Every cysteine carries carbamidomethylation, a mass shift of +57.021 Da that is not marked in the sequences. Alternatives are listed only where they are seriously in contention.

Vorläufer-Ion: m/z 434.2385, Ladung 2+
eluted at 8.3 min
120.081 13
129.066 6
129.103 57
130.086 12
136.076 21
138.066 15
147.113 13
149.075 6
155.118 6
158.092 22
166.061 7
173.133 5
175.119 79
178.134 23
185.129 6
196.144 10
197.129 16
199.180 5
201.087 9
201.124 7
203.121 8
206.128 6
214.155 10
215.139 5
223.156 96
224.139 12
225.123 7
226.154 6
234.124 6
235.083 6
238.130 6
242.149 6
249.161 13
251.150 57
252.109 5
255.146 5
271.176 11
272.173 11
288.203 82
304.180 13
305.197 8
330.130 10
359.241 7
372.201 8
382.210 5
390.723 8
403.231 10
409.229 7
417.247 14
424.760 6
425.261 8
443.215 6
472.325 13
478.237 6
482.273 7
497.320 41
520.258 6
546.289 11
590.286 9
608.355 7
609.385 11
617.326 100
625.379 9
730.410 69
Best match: HLAEELR
Probability correct: 0.99
Modifications: none
Elemental formula: C37H62N12O12
Theoretical neutral mass: 866.4610 Da
Mass error: +1.6 ppm
Share of listed intensity explained: 54%
Backbone bonds with an ion: 6 of 6
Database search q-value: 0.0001
Precursor neutral mass: 866.462 Da
Order not fixed by the main ion series: none
Peaks accounted for:
y1-NH3: 158.092
y1: 175.119
internal LA: 185.129
internal AE: 201.087
a2: 223.156
b2: 251.150
y2-NH3: 271.176
y2: 288.203
b3-H2O: 304.180
internal AEE: 330.130
y3: 417.247
internal LAEE: 443.215
y4: 546.289
y5: 617.326
y6: 730.410

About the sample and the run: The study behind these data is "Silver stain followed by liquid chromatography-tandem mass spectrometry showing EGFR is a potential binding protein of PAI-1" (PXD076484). Sample source (organism): Homo sapiens. Protein digestion was performed with trypsin. The fragmentation method was HCD, and the measurements were made on Q Exactive Plus.